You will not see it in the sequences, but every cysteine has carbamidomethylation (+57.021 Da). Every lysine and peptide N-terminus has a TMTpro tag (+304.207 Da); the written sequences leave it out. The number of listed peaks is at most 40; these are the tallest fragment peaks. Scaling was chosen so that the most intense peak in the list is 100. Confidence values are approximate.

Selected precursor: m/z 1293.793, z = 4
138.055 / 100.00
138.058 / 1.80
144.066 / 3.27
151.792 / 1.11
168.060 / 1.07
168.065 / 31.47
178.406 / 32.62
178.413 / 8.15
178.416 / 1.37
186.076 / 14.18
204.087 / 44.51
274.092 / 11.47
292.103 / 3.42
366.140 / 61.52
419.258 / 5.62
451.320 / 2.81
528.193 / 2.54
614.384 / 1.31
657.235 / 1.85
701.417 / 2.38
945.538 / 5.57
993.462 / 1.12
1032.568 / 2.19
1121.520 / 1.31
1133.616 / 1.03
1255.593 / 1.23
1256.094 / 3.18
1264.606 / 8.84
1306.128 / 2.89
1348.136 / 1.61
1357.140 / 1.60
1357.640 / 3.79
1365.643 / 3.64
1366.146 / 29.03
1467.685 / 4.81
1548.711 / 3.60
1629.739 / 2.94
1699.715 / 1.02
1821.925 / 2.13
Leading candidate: NPCTSEQN[Glycan:HexNAc6Hex7NeuAc1]CTSPFSYK
Match confidence: good
Other candidates: -
Calculated monoisotopic mass: 5171.1383 Da; Share of listed intensity explained: 84%; Organism: Homo sapiens; Order taken from the database: P2-E6, N8-C9, P12-F13
Fragment matches: 451.320: y1 +K; 614.384: y2 +Y; 701.417: y3 +S; 945.538: y5 +PF; 1032.568: y6 +S; 1133.616: y7 +T; 419.258: b1 +N; 993.462: b6; 1121.520: b7 +Q; 138.055: oxonium HexNAc fragment; 144.066: oxonium HexNAc fragment; 168.065: oxonium HexNAc-2H2O; 186.076: oxonium HexNAc-H2O; 204.087: oxonium HexNAc; 274.092: oxonium NeuAc-H2O; 292.103: oxonium NeuAc; 366.140: oxonium HexHexNAc; 528.193: oxonium Hex2HexNAc; 657.235: oxonium HexHexNAcNeuAc; 1264.606: Y0++; 1366.146: Y1++; 1467.685: Y2++; 1548.711: Y3++; 1629.739: Y4++

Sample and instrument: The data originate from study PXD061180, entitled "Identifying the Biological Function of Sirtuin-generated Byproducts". Origin (species): Homo sapiens. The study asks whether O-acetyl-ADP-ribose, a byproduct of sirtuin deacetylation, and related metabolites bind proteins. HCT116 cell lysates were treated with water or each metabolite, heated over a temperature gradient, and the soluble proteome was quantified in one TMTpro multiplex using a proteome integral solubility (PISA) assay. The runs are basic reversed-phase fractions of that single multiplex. Recorded for this sample: strain: HCT116; material: cell lysate; extract: soluble fraction after 48-58 °C heat gradient; multiplexed treatments: water control, O-acetyl-ADP-ribose, ADP-ribose, nicotinamide, NAD, AMP (1 mM each). Proteins were cut into peptides with trypsin. The instrument was Orbitrap Fusion Lumos, and the fragmentation method was HCD.